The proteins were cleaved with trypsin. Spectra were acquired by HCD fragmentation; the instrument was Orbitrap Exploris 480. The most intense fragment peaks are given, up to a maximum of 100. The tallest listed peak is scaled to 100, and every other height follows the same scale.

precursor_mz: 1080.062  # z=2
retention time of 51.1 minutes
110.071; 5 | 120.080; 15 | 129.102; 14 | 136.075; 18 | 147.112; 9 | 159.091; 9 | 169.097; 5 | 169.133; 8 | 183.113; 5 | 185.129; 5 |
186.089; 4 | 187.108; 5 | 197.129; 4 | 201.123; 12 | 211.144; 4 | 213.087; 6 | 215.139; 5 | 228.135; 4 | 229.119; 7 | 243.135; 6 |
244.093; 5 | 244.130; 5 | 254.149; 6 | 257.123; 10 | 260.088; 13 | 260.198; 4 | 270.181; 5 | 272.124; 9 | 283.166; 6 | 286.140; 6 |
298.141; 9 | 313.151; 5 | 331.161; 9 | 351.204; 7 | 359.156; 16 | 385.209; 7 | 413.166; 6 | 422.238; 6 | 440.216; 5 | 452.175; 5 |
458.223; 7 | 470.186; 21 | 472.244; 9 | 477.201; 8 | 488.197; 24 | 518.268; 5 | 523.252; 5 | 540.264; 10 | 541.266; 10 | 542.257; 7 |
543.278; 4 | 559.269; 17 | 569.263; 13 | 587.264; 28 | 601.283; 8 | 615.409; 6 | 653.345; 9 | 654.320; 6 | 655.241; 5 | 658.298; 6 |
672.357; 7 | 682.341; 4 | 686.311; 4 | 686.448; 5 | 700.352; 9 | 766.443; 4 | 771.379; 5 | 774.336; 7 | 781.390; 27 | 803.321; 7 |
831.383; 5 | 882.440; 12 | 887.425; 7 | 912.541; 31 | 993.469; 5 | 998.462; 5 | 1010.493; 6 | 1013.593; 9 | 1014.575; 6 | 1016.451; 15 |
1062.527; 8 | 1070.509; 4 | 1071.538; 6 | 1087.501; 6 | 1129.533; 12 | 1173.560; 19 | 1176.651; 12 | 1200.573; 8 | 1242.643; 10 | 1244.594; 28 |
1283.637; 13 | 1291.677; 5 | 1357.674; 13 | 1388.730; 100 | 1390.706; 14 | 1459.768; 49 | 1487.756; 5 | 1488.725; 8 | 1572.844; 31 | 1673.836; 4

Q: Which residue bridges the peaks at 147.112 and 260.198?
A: A residue mass of 113.084, that of leucine or isoleucine (L/I), matches the observed gap of 113.086.

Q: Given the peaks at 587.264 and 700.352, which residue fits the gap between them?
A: The difference is 113.088, which corresponds to leucine or isoleucine (L/I), residue mass 113.084.

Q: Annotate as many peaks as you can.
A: y1-H2O = 129.10, imm(Y) = 136.08, y1 = 147.11, int AP = 169.10, int IA = 185.13, int VS = 187.11, a2 = 201.12, int PD = 213.09, int LE-CO = 215.14, b2 = 229.12, int LE = 243.14, int SDG = 260.09, y2 = 260.20, int GVI = 270.18, int DGV = 272.12, b3-H2O = 298.14, int VSDG = 359.16, int DGVI = 385.21, b4-H2O = 413.17, b5-H2O = 470.19, int PDYT = 477.20, b5 = 488.20, int PEALE = 540.26, a6 = 559.27, b6-H2O = 569.26, b6 = 587.26, y5 = 615.41, a7 = 672.36, b7-H2O = 682.34, y6 = 686.45, b7 = 700.35, b8 = 771.38, y8 = 912.54, y9 = 1013.59, precursor-NH3++ = 1071.54, y10 = 1176.65, y11 = 1291.68, y12 = 1388.73, y13 = 1459.77, y14 = 1572.84

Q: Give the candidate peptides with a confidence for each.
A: EVSDGVIAPDYTPEALEILK [secure]